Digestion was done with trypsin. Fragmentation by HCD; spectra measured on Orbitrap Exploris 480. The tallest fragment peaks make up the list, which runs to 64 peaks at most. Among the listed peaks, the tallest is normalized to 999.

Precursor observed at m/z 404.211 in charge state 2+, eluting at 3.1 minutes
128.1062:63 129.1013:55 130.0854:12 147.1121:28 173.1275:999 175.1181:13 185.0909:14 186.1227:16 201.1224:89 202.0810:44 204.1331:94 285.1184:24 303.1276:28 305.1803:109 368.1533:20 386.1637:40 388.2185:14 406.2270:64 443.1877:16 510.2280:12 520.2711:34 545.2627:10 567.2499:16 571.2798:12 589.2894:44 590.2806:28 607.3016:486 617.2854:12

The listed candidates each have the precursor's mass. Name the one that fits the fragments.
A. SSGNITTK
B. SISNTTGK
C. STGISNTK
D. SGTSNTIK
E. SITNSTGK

Best fit: B
How many b and y ions does each candidate match? 1 for A, 7 for B, 1 for C, 1 for D and 5 for E.

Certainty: very strong, 99%
Peaks accounted for: [(129.1013, "y1-H2O"), (130.0854, "y1-NH3"), (147.1121, "y1"), (173.1275, "a2"), (186.1227, "y2-H2O"), (201.1224, "b2"), (202.0810, "int. SN"), (204.1331, "y2"), (285.1184, "int. SNT-H2O"), (303.1276, "int. SNT"), (305.1803, "y3"), (388.2185, "y4-H2O"), (406.2270, "y4"), (520.2711, "y5"), (589.2894, "y6-H2O"), (590.2806, "y6-NH3"), (607.3016, "y6")]